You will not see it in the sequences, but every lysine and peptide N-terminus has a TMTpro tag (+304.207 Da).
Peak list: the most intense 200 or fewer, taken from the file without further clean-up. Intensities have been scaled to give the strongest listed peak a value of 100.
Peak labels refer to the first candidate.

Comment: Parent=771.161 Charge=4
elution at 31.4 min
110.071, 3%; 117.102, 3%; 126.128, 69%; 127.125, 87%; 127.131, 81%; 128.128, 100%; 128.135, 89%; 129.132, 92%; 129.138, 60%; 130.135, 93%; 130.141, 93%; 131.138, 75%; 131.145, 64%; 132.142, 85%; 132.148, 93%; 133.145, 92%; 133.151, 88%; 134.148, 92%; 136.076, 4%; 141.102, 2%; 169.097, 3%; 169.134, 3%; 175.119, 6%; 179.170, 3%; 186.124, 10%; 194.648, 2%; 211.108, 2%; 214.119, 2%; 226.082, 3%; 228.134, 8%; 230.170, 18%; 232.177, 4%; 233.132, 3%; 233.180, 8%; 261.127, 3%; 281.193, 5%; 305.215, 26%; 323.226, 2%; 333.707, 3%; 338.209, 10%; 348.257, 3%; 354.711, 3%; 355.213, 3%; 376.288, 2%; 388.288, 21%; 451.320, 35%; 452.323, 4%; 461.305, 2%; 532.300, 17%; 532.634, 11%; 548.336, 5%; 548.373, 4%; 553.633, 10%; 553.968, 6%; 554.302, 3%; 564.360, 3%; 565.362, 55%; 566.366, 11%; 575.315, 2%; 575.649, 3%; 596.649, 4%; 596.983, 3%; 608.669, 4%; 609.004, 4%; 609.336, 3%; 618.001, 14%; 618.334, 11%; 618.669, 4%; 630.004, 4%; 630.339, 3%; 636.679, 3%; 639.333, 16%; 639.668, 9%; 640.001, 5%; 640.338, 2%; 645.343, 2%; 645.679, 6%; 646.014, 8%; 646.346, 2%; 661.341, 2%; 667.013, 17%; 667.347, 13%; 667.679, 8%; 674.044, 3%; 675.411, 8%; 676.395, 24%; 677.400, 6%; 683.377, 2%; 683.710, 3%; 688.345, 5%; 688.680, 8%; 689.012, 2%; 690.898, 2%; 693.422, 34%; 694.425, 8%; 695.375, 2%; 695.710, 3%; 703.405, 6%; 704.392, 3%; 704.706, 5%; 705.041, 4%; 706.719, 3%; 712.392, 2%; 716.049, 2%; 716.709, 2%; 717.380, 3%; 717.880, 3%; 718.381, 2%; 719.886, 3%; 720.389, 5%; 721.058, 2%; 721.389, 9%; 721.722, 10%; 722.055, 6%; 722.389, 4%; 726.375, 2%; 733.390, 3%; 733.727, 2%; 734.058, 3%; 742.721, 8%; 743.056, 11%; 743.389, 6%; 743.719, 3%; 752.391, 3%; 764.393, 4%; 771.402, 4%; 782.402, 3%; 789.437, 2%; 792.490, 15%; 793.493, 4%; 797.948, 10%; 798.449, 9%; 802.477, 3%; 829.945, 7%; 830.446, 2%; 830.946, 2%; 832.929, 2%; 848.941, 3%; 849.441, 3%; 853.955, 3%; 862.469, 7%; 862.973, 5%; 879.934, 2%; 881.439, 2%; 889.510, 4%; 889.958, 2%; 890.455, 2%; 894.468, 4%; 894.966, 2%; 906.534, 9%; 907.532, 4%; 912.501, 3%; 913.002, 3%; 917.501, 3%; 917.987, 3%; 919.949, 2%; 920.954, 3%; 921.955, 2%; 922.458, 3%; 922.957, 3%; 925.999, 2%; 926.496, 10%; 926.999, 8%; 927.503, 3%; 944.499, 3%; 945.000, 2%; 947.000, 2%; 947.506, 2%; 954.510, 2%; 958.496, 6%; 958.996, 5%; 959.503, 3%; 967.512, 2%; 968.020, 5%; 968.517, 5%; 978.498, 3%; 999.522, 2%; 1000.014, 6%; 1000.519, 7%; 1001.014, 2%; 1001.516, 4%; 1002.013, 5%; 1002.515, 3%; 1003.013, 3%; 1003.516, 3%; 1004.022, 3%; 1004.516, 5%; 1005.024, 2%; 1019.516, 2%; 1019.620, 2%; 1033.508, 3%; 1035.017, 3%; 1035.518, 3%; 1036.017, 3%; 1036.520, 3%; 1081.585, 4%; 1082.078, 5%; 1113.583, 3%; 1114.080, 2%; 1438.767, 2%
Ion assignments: reporter ion (126.128), reporter ion (127.125), reporter ion (127.131), reporter ion (128.128), reporter ion (128.135), reporter ion (129.132), reporter ion (129.138), reporter ion (130.135), reporter ion (130.141), reporter ion (131.138), reporter ion (131.145), reporter ion (132.142), reporter ion (132.148), reporter ion (133.145), reporter ion (133.151), reporter ion (134.148), cleaved tag (305.215), y1 (451.320), y1 13C (452.323), y2-17 (548.336), b9^3 (553.633), b9^3 13C (553.968), b9^3 13C2 (554.302), y2 (565.362), y2 13C (566.366), y7-17^2 (575.315), b10^3 (596.649), b10^3 13C (596.983), b11^3 (639.333), b11^3 13C (639.668), b11^3 13C2 (640.001), b11^3 13C3 (640.338), y3-18 (675.411), y3-17 (676.395), y3-17 13C (677.400), b12^3 (688.345), b12^3 13C (688.680), b12^3 13C2 (689.012), y3 (693.422), y3 13C (694.425), y4 (792.490), y4 13C (793.493), b9^2 (829.945), b9^2 13C (830.446), b9^2 13C2 (830.946), y5-17 (889.510), b10^2 (894.468), b10^2 13C (894.966), y5 (906.534), y5 13C (907.532), b11^2 (958.496), b11^2 13C (958.996), b11^2 13C2 (959.503), y6 (1019.620)
Best hit: GRM[Oxidation]SMKEVDEQM[Oxidation]LNVQNK
Confidence: 0.65
Next best: GRMSM[Oxidation]KEVDEQM[Oxidation]LNVQNK, 0.35
The fragments leave the site open.
Observed mass: 3080.615 Da

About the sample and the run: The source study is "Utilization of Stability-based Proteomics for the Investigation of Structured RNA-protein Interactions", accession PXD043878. Taxonomy: Homo sapiens. Sample conditions: strain: LNCaP; material: nuclear lysate. Enzyme: trypsin. Spectra were acquired by HCD fragmentation; the instrument was Orbitrap Exploris 480.